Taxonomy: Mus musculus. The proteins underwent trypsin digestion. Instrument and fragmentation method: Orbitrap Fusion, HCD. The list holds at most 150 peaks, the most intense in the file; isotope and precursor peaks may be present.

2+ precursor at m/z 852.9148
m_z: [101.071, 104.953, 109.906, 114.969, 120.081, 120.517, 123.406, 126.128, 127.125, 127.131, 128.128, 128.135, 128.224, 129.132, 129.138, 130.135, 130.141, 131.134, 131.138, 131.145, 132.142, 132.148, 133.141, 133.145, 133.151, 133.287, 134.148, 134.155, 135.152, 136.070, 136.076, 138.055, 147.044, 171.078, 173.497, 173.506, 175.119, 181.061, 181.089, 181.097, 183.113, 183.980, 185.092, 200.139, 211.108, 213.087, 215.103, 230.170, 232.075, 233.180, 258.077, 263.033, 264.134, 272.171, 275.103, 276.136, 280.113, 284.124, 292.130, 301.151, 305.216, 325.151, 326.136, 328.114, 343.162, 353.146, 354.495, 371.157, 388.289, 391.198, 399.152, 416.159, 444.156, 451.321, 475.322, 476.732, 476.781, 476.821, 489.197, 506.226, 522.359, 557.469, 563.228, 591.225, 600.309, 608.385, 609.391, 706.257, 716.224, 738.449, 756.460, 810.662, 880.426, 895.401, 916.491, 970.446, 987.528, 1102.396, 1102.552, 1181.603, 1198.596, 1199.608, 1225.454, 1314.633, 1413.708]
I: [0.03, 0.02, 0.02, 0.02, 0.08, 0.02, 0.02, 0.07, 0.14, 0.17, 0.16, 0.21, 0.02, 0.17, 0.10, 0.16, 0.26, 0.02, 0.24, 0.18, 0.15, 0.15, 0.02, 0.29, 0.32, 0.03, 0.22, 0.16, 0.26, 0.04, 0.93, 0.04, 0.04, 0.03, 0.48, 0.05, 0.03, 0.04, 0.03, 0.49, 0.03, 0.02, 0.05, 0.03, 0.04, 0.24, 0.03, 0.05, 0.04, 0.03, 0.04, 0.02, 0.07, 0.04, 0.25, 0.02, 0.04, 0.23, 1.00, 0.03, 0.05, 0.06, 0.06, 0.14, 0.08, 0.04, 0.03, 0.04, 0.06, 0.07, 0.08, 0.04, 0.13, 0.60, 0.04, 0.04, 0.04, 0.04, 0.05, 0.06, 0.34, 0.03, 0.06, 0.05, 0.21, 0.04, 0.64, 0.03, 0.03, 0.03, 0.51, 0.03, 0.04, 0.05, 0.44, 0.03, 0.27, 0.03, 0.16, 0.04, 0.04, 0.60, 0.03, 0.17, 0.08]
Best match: YQVDPDAC[+57.0215]FSAK[+304.2071]
Confidence in the match: 0.99
PTMs: carbamidomethylation on C8 and a TMTpro tag on K12
Share of listed intensity explained: 81%
Bond coverage: 10 of 11
Species: Mus musculus
Precursor neutral mass: 1703.815 Da
Residues whose order the peaks leave open: Y1-Q2
Identified fragments: 451.321 is y1, 522.359 is y2, 609.391 is y3, 756.460 is y4, 916.491 is y5, 987.528 is y6, 1102.552 is y7, 1199.608 is y8, 600.309 is y8++, 1314.633 is y9, 1413.708 is y10, 292.130 is b2, 391.198 is b3, 506.226 is b4, 738.449 is y4-H2O, 1181.603 is y8-H2O, 275.103 is b2-NH3, 489.197 is b4-NH3, 264.134 is a2, 185.092 is internal-DP-CO, 213.087 is internal-DP, 215.103 is internal-VD, 232.075 is internal-AC[+57.0215], 284.124 is internal-PDA, 328.114 is internal-DPD, 343.162 is internal-QVD, 399.152 is internal-DPDA, 444.156 is internal-PDAC[+57.0215], 591.225 is internal-PDAC[+57.0215]F, 101.071 is imm. Q, 120.081 is imm. F, 136.076 is imm. Y, 305.216 is tag ion, 126.128 is tag reporter, 127.125 is tag reporter, 127.131 is tag reporter, 128.128 is tag reporter, 128.135 is tag reporter, 129.132 is tag reporter, 129.138 is tag reporter, 130.135 is tag reporter, 130.141 is tag reporter, 131.134 is tag reporter, 131.138 is tag reporter, 131.145 is tag reporter, 132.142 is tag reporter, 132.148 is tag reporter, 133.141 is tag reporter, 133.145 is tag reporter, 133.151 is tag reporter, 134.148 is tag reporter, 134.155 is tag reporter, 135.152 is tag reporter